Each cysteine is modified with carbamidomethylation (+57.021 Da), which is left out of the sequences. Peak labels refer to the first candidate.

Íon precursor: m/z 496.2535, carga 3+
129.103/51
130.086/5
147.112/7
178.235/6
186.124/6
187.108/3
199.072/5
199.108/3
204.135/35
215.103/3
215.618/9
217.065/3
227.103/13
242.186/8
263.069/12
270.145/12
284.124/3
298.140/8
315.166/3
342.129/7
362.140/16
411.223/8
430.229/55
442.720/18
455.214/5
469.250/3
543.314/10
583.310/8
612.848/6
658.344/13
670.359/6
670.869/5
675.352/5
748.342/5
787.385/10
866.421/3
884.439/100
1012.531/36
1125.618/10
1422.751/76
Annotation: 129.10 -> y1-H2O | 130.09 -> y1-NH3 | 147.11 -> y1 | 186.12 -> y2-H2O | 187.11 -> y2-NH3 | 199.07 -> b2-CH4SO | 199.11 -> int(PE-CO) | 204.14 -> y2 | 215.10 -> int(DV) | 215.62 -> y4^2 | 227.10 -> int(PE) | 242.19 -> int(IK) | 263.07 -> b2 | 284.12 -> int(PEG) | 298.14 -> b3-CH4SO | 315.17 -> y3-H2O | 342.13 -> int(PED) | 362.14 -> b3 | 411.22 -> b4-CH4SO | 430.23 -> y4 | 442.72 -> y8^2 | 455.21 -> int(PEDL) | 543.31 -> y5 | 612.85 -> y11^2 | 658.34 -> y6 | 670.36 -> y12^2 | 787.39 -> y7 | 866.42 -> y8-H2O | 884.44 -> y8 | 1012.53 -> y9 | 1125.62 -> y10
Top candidate: M[+15.9949]DVIKPEDLPEGK
Confidence: 0.99
Monoisotopic mass: 1485.7385 Da
Intensity explained: 79%
Cleavages seen: 11 of 12
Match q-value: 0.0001
Observed mass: 1485.739 Da

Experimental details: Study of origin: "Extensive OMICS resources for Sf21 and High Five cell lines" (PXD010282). The study's record names Spodoptera frugiperda and Trichoplusia ni. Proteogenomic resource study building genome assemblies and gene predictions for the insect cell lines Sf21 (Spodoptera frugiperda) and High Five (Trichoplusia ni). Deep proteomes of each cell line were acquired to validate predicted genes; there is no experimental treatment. The sample: strain: High Five; material: cells; extract: tryptic peptides, high pH reversed-phase prefractionated; method: MaxQuant Andromeda peak list, HCD FTMS. Protein digestion was performed with trypsin. Fragments with a clear isotope pattern were recalculated as singly charged ions.